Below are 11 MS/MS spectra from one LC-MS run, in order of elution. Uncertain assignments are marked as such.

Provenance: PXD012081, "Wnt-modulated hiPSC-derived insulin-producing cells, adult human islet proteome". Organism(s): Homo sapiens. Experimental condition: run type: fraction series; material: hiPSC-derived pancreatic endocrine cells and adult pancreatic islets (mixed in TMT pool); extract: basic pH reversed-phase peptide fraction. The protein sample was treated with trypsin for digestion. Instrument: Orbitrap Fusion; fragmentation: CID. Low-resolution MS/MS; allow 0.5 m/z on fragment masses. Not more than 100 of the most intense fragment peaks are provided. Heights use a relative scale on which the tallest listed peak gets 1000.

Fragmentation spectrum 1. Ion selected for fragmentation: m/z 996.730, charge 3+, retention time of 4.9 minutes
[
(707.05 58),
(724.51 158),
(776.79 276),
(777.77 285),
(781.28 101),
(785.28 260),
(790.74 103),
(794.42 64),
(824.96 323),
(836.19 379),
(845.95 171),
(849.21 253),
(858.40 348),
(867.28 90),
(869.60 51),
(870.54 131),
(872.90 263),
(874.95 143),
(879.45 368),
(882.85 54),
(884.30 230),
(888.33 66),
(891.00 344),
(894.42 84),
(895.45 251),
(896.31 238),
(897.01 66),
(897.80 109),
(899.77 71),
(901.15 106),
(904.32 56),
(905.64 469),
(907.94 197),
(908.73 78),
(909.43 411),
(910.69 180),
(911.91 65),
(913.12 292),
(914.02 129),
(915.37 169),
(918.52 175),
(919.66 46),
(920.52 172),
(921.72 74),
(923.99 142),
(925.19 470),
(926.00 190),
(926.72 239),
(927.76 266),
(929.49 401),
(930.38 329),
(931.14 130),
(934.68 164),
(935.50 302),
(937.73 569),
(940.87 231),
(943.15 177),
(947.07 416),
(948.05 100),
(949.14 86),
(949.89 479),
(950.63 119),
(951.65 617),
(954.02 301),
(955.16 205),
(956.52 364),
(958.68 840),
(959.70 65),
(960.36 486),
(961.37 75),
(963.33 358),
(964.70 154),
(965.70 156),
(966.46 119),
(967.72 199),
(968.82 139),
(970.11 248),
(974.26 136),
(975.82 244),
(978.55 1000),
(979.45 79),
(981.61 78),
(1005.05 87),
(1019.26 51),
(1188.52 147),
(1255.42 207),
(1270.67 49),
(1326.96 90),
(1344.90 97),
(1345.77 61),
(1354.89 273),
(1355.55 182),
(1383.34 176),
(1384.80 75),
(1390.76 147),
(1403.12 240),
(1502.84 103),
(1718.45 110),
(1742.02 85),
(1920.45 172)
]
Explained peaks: -
Assignment: no reliable match

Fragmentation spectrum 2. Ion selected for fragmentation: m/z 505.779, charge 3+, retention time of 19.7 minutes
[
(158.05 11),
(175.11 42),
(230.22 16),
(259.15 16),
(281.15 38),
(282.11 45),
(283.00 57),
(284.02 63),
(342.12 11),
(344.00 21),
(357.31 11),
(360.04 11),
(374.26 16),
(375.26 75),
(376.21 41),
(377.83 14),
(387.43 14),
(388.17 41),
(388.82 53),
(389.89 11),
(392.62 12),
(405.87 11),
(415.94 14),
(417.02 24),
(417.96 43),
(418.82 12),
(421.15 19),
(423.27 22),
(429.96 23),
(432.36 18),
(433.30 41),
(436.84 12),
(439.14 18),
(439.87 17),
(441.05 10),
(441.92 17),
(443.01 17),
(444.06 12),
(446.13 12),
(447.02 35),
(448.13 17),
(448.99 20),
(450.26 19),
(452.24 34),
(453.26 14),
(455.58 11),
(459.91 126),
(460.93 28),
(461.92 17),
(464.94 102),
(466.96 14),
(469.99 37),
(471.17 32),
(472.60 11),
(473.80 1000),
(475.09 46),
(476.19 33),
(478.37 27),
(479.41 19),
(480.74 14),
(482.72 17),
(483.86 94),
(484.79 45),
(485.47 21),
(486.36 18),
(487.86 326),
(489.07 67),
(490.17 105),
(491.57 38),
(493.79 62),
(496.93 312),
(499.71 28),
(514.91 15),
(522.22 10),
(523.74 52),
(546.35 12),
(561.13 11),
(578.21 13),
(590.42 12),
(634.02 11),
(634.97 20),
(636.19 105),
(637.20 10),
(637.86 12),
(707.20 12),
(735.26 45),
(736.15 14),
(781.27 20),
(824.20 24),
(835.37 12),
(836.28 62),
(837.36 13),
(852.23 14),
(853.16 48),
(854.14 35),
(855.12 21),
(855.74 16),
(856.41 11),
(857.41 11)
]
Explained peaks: -
Assignment: none found

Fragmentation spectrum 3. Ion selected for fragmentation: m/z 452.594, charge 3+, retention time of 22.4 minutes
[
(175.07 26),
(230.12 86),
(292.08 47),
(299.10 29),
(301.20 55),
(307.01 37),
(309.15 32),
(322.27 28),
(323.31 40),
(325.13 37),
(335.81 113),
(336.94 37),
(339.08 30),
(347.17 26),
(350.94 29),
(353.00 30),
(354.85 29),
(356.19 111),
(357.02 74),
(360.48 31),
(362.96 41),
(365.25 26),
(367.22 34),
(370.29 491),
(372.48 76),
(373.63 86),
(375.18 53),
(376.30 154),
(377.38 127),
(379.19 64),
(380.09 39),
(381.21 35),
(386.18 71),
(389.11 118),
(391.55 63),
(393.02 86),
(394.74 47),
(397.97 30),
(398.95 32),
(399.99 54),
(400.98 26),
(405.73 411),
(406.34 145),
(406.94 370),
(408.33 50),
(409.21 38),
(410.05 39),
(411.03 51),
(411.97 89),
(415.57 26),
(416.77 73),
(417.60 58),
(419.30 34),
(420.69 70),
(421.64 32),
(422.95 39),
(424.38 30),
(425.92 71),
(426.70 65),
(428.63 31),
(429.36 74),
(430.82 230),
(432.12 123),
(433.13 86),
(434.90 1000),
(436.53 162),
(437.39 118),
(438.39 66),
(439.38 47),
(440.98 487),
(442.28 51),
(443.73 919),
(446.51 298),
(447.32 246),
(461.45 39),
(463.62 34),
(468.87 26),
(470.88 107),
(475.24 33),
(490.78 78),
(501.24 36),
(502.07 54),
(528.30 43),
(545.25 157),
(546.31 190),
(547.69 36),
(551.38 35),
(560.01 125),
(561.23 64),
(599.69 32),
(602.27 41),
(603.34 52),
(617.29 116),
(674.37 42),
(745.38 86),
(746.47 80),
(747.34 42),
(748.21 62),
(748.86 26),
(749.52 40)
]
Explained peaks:
376.30 → y1
447.32 → y2
546.31 → y3
617.29 → y4
406.34 → y6^2+
301.20 → b1
545.25 → b3
602.27 → b4
370.29 → b5^2+
405.73 → b6^2+
Assignment: [TMT6plex]-AEDGHAVAK[TMT6plex]
Confidence: 95%
Elemental formula: C53[13C]8H100N14[15N]2O18 | Bond coverage: 7 of 8 | Stretches of unproven order: E2-D3

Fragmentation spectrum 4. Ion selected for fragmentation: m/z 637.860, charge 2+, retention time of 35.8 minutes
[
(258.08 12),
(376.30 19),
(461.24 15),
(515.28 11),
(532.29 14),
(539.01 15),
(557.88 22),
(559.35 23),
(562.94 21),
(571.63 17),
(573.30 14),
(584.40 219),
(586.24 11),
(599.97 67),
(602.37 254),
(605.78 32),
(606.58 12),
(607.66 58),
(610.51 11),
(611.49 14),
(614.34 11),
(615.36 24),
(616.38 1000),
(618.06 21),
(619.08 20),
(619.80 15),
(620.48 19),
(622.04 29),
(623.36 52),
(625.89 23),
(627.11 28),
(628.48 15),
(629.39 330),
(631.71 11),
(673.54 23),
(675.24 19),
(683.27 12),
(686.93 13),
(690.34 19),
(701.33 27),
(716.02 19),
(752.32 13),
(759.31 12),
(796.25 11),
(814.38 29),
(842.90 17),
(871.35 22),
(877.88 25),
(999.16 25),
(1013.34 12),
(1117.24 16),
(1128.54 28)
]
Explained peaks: -
Assignment: not identified

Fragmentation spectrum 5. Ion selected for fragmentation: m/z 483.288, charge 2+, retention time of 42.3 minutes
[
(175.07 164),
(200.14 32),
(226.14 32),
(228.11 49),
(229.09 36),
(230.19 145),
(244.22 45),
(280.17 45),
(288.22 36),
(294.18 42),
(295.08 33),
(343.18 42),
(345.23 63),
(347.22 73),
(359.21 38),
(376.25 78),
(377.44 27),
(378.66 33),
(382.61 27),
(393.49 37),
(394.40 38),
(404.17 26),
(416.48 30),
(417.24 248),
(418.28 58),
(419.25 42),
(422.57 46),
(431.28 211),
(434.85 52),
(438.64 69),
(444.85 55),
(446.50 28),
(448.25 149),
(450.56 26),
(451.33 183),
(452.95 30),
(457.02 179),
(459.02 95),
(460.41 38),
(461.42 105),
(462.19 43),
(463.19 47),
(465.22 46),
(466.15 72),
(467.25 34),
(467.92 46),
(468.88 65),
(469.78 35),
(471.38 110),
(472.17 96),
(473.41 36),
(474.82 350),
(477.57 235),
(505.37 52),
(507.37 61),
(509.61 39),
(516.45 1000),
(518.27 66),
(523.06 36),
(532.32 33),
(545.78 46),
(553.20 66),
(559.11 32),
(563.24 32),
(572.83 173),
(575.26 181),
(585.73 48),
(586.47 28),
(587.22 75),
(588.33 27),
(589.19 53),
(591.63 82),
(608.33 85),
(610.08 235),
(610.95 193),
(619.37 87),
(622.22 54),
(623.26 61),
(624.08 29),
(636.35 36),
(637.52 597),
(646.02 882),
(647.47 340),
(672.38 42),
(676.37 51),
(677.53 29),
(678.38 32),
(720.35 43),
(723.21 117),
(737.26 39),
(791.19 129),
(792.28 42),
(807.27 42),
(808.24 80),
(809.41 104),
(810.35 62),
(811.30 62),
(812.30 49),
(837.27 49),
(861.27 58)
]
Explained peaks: -
Assignment: no confident match

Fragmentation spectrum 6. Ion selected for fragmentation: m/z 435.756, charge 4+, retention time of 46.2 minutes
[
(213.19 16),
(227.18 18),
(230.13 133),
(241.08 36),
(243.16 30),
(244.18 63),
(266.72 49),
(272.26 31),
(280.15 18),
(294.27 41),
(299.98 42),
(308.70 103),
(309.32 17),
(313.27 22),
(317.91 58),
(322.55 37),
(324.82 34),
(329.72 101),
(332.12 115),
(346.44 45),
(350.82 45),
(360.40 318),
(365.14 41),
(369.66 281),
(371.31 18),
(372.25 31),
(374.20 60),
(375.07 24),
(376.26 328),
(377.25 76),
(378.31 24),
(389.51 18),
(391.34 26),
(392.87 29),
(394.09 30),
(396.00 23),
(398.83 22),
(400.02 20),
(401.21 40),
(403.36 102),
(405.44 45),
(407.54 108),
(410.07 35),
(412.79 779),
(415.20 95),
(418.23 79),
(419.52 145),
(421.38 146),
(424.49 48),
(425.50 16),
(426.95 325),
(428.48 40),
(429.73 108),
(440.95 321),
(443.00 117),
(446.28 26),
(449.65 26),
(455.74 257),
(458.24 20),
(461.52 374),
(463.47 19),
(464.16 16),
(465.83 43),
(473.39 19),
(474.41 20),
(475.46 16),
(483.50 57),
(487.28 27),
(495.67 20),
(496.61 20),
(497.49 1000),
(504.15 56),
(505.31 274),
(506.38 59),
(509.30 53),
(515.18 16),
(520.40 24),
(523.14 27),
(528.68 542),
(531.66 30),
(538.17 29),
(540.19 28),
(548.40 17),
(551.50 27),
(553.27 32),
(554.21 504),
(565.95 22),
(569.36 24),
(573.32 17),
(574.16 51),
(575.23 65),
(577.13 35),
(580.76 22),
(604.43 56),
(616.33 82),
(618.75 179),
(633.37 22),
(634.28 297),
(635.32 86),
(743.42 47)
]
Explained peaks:
376.26 → y1
505.31 → y2
634.28 → y3
461.52 → y9^3+
743.42 → b4
440.95 → b5^2+
497.49 → b6^2+
332.12 → b6^3+
554.21 → b7^2+
369.66 → b7^3+
618.75 → b8^2+
412.79 → b8^3+
616.33 → a3 or y3-H2O
377.25 → y1 isotope
506.38 → y2 isotope
635.32 → y3 isotope
Assignment: [TMT6plex]-EREVHILEEK[TMT6plex]
Confidence: 90%
Elemental formula: C71[13C]8H132N18[15N]2O23 | Bond coverage: 7 of 9 | Stretches of unproven order: R2-V4

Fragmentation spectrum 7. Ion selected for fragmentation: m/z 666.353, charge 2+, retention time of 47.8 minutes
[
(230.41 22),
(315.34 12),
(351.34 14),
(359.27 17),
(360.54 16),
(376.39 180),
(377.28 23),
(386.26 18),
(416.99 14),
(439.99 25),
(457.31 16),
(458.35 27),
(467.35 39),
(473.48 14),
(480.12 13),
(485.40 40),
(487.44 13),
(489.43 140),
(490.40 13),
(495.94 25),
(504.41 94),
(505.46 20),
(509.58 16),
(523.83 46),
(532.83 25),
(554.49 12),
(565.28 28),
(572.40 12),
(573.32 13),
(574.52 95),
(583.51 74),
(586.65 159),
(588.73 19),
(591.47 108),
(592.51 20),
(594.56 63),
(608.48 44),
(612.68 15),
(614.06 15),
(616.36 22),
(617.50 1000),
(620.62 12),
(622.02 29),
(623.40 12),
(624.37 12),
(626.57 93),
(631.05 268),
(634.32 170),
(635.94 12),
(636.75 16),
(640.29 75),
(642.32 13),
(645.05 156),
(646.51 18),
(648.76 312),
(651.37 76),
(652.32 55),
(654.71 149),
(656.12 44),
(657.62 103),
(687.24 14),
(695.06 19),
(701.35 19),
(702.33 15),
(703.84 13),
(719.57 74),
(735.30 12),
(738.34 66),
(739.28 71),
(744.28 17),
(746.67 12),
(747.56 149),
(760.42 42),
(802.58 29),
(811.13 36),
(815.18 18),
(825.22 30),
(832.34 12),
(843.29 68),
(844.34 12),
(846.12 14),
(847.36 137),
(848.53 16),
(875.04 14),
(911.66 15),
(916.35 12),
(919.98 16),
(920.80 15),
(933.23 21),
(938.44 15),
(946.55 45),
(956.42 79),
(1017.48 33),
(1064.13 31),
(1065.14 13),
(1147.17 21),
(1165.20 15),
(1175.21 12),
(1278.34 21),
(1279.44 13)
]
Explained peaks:
376.39 → y3
489.43 → y4
946.55 → y7
843.29 → b5
956.42 → b6
634.32 → y5-H2O
657.62 → precursor-H2O^2+
377.28 → y3 isotope
490.40 → y4 isotope
844.34 → b5 isotope
Assignment: [TMT6plex]-GVFM[Oxidation]YISNR
Confidence: 45%

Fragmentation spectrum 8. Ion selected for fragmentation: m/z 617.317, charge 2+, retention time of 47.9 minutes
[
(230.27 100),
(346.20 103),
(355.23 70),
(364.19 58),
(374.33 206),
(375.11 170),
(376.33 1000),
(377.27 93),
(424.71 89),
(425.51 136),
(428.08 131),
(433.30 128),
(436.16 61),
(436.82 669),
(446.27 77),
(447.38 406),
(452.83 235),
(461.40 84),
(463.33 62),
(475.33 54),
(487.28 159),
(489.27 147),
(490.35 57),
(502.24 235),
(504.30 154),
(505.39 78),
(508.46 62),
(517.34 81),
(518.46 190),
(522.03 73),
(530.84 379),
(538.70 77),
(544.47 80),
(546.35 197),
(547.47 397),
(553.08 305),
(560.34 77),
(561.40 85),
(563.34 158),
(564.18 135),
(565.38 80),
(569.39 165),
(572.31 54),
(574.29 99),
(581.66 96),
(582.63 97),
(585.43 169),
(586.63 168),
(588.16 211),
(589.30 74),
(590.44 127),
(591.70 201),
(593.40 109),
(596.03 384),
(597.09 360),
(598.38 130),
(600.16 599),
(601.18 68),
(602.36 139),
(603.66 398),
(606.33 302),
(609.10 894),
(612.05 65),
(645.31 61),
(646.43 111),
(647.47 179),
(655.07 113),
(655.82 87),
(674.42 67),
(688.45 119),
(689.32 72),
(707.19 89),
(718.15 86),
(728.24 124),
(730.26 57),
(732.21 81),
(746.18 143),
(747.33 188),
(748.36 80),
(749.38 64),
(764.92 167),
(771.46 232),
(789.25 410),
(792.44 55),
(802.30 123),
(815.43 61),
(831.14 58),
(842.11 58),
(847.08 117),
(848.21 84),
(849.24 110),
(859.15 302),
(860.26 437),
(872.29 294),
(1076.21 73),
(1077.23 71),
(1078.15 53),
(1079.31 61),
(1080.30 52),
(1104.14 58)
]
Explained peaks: -
Assignment: no reliable match

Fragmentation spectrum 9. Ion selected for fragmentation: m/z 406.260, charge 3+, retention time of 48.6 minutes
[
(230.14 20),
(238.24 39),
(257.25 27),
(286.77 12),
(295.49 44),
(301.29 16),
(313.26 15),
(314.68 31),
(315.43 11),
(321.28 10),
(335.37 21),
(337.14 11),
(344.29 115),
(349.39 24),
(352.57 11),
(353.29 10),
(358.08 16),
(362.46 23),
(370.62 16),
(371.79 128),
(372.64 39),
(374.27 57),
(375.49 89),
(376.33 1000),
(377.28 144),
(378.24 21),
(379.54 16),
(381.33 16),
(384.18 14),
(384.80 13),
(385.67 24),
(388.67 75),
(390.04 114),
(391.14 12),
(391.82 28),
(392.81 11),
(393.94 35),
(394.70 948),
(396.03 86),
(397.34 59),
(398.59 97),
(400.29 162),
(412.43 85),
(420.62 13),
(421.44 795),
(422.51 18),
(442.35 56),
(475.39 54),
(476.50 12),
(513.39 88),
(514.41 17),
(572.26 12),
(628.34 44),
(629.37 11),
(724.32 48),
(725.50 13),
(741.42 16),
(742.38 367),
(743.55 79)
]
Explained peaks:
376.33 → y1
475.39 → y2
238.24 → y2^2+
442.35 → b2
513.39 → b3
628.34 → b4
314.68 → b4^2+
742.38 → b5
371.79 → b5^2+
421.44 → b6^2+
412.43 → b6-H2O^2+
400.29 → precursor-H2O^3+
377.28 → y1 isotope
476.50 → y2 isotope
514.41 → b3 isotope
629.37 → b4 isotope
743.55 → b5 isotope
Assignment: [TMT6plex]-VIADNVK[TMT6plex]
Confidence: 75%

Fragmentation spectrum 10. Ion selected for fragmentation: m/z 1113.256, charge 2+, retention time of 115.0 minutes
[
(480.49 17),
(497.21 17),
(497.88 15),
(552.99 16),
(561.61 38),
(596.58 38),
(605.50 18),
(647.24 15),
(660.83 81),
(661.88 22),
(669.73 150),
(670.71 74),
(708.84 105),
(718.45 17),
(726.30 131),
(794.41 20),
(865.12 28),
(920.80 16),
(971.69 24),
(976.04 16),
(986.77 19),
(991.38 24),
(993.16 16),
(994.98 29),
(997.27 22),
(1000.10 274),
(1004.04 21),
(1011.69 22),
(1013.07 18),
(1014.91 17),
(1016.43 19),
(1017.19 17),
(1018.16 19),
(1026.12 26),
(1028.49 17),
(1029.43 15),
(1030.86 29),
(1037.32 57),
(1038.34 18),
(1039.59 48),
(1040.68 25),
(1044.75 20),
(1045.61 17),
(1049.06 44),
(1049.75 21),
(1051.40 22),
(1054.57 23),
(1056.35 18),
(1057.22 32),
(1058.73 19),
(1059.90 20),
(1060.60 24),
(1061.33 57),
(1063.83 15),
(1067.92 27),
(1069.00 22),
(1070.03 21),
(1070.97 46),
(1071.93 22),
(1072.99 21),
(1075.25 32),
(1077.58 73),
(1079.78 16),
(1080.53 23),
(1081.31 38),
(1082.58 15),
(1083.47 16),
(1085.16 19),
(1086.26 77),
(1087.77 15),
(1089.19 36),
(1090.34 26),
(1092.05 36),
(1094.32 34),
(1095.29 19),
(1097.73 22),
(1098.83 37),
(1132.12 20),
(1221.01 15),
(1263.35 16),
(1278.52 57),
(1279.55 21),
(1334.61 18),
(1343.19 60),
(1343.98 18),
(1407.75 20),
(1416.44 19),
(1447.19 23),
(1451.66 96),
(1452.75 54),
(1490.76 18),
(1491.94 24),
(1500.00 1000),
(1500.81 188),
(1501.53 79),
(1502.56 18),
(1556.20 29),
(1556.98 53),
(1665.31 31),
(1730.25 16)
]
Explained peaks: -
Assignment: unassigned

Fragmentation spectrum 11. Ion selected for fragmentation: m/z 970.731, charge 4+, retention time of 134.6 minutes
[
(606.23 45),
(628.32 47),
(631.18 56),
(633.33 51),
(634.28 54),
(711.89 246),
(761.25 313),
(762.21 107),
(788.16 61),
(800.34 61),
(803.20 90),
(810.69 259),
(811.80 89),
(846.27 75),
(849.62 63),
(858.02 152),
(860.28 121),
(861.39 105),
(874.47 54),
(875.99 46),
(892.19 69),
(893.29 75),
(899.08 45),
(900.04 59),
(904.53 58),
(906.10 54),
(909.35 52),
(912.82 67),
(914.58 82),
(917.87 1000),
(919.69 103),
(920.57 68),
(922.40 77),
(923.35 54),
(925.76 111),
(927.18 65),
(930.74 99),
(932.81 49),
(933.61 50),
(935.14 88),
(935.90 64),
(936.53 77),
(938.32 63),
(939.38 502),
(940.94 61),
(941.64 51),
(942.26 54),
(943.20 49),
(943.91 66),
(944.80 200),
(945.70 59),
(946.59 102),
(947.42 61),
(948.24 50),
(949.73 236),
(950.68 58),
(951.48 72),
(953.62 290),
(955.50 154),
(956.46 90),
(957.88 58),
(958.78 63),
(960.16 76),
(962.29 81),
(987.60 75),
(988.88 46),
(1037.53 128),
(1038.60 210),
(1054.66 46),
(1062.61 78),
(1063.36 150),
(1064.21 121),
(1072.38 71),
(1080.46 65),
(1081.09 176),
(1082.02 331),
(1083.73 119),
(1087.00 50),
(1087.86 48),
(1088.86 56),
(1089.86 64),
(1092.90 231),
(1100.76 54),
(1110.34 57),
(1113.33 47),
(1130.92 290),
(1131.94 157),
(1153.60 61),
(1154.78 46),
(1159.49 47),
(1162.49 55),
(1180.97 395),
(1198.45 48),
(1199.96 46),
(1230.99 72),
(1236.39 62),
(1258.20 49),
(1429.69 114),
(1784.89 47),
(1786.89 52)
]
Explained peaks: -
Assignment: no peptide assigned